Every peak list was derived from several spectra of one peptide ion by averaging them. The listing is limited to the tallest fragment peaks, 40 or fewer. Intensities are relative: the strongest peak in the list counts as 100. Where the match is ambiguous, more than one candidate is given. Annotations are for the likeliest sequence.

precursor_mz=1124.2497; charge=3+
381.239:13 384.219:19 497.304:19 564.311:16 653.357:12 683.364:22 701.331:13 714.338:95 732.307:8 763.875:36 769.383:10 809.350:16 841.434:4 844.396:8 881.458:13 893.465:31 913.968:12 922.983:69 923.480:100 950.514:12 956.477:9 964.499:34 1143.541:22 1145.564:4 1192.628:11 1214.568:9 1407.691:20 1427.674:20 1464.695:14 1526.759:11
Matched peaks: 893.465 [y8], 964.499 [y9], 1192.628 [y11], 1407.691 [y14], 1464.695 [y15], 922.983 [y19(2+)], 844.396 [b7], 1143.541 [b10], 1214.568 [b11], 1427.674 [b13], 1526.759 [b14], 913.968 [y19-18(2+)], 381.239 [internal PGLI], 384.219 [internal ANVV], 923.480 [y19(2+) M+1]
Putative IDs:
* NLSQQC[Carbamidomethyl]LN[Deamidated]ALANVVPGLIGGSADLASSNMTLLK (confidence 0.45)
* N[Deamidated]LSQQC[Carbamidomethyl]LNALANVVPGLIGGSADLASSNMTLLK (confidence 0.15)
* NLSQQ[Deamidated]C[Carbamidomethyl]LNALANVVPGLIGGSADLASSNMTLLK (confidence 0.15)
* NLSQ[Deamidated]QC[Carbamidomethyl]LNALANVVPGLIGGSADLASSNMTLLK (confidence 0.10)
Protein: Transketolase, chloroplastic (Q7SIC9); Position in protein: 370-402; Taxon: Zea mays

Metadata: Organism of origin: Zea mays. Fragmented using CID.